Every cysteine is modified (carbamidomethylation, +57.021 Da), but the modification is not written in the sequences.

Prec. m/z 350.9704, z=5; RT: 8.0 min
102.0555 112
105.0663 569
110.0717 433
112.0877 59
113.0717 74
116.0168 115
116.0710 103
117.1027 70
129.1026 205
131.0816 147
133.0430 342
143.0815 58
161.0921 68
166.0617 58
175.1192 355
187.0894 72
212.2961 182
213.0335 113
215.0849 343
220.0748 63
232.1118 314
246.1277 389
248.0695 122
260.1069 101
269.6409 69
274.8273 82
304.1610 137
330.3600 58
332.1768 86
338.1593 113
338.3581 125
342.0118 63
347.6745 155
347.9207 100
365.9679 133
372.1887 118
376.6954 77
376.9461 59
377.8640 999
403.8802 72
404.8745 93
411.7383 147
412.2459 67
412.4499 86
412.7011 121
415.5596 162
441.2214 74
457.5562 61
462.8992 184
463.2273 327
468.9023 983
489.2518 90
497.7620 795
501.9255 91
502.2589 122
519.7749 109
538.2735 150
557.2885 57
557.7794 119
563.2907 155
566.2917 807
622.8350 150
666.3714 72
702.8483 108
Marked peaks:
175.1192 y1
304.1610 y2
441.2214 y3
538.2735 y4
269.6409 y4 2+
666.3714 y5
411.7383 y6 2+
274.8273 y6 3+
497.7620 y8 2+
332.1768 y8 3+
566.2917 y9 2+
377.8640 y9 3+
622.8350 y10 2+
415.5596 y10 3+
702.8483 y11 2+
468.9023 y11 3+
501.9255 y12 3+
248.0695 b2
489.2518 y8-NH3 2+
557.2885 y9-H2O 2+
557.7794 y9-NH3 2+
220.0748 a2
232.1118 CV-CO internal
260.1069 CV internal
102.0555 imm(E)
110.0717 imm(H)
112.0877 imm(R-NH3)
133.0430 imm(C(cam))
502.2589 y12 3+ isotope
Leading candidate: SCVCLHGDRKPHER
How sure: 0.99
Runners-up: n/a
Formula: C70H115N27O22S2; Theoretical neutral mass: 1749.8151 Da; Error: +0.3 ppm; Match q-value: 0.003; From protein: ATP-dependent RNA helicase DDX1 (DDX1, Q92499); Taxon: Homo sapiens; Specificity: one end was not made by the enzyme

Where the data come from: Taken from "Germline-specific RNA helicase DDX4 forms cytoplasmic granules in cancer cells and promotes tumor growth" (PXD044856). The origin of the sample is Homo sapiens. Recorded for this sample: treatment: anti-DDX4 immunoprecipitation; extract: immunoprecipitate. Digested with trypsin. These are HCD spectra acquired on LTQ Orbitrap Elite.